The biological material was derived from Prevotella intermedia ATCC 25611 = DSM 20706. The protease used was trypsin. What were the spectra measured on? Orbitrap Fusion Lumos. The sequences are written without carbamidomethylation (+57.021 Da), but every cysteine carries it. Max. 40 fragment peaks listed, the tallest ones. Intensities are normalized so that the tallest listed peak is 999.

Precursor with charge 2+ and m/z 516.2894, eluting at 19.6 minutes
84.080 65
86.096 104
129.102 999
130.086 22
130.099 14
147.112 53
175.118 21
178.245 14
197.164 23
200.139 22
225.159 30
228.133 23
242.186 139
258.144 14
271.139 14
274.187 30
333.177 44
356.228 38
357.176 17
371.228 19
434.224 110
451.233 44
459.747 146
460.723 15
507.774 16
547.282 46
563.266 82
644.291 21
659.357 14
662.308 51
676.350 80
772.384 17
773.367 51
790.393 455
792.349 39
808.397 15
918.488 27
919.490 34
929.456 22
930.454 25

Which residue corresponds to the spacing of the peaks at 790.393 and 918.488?
The peaks are 128.095 apart, matching lysine (K) with residue mass 128.095.

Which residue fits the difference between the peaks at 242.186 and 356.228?
The residue matching the gap of 114.042 is asparagine (N), residue mass 114.043.

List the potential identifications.
LKNIETGEK
Reliability: 99%
Not ruled out: nothing close

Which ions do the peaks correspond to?
  84.080 imm. K-NH3
  86.096 imm. L/I
  129.102 y1-H2O
  130.086 y1-NH3
  147.112 y1
  200.139 int NI-CO
  225.159 b2-NH3
  228.133 int NI
  242.186 b2
  258.144 y2-H2O
  333.177 y3
  356.228 b3
  357.176 int NIE
  434.224 y4
  451.233 y8-NH3++
  459.747 y8++
  507.774 parent-NH3++
  563.266 y5
  676.350 y6
  772.384 y7-H2O
  773.367 y7-NH3
  790.393 y7
  918.488 y8

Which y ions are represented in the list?
y1, y3, y4, y5, y6, y7 and y8.

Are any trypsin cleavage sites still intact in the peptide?
Cleavage was missed after K2, for a total of 1.

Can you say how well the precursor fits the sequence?
Error -1.6 ppm vs. calculated m/z 516.2902.

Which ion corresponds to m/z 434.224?
mz=434.224; ion=y4; description=the last 4 residues (TGEK), charge 1+